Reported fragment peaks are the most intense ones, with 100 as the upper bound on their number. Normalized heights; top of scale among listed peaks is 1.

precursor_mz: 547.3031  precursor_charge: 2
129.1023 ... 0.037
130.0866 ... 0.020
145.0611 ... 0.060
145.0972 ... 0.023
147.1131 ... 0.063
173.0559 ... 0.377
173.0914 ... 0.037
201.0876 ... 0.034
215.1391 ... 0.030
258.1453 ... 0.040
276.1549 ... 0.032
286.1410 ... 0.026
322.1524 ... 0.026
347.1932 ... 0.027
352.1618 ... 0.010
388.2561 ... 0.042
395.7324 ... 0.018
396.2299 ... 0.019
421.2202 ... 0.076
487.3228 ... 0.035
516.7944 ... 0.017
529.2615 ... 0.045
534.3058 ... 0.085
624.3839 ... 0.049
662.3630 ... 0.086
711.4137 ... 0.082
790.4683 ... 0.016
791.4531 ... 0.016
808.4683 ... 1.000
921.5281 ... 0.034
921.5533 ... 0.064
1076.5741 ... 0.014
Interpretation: (+43.01)-EIPSHVLQK
Probability: 90%
PTMs: carbamylation on the N-terminus; Elemental formula: C48H80N14O15; Explained intensity: 86%; Bonds covered: 7 of 8; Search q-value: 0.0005; Measured neutral mass: 1092.592 Da
Assigned peaks:
y1-H2O	129.1023
y1-NH3	130.0866
a1	145.0611
y1	147.1131
b1	173.0559
a2	258.1453
b2	286.1410
int(PSH)	322.1524
y3	388.2561
y7-H2O++	395.7324
int(PSHV)	421.2202
y4	487.3228
int(PSHVL)	534.3058
y5	624.3839
int(PSHVLQ)	662.3630
y6	711.4137
y7	808.4683
y8	921.5533

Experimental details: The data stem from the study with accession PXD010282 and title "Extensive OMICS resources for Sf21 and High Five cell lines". The study covers Spodoptera frugiperda and Trichoplusia ni. Experimental condition: strain: High Five; material: cells; extract: tryptic peptides, high pH reversed-phase prefractionated; method: MaxQuant Andromeda peak list, HCD FTMS. Protein cleavage by trypsin. Where isotope peaks gave a fragment's charge, it was converted to its singly charged m/z.